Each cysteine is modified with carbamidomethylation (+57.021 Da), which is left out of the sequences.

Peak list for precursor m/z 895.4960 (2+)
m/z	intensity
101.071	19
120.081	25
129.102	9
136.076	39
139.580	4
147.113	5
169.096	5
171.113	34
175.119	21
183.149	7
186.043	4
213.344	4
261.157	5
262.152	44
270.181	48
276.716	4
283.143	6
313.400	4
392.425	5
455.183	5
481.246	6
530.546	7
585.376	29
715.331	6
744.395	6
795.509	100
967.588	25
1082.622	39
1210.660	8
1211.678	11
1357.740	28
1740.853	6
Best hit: VAVYFQDATPLPLLSR
Estimated confidence: almost certain, 99%
Modifications: none
Molecular formula: C84H132N20O23
Calculated monoisotopic mass: 1788.9774 Da
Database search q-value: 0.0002
From protein: Uncharacterized protein (Tb09.211.3780, Q38DD1)
Location: 168-183
Precursor neutral mass: 1788.977 Da
Residues whose order the peaks leave open: V1-A2, F5-Q6, A8-T9, P10-L11, P12-L14
Peak labels:
y7	795.51
b3	270.18
y2	262.15
y10	1082.62
immonium Y	136.08
b2	171.11
y5	585.38
y12	1357.74
y9	967.59
immonium F	120.08
y1	175.12
immonium Q	101.07
internal AVYF	481.25

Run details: The sample derives from Trypanosoma brucei. For digestion, trypsin was used. The instrument in this experiment was Q Exactive. Peaks come from MaxQuant's processed lists, in which most multiply charged fragments are given as 1+.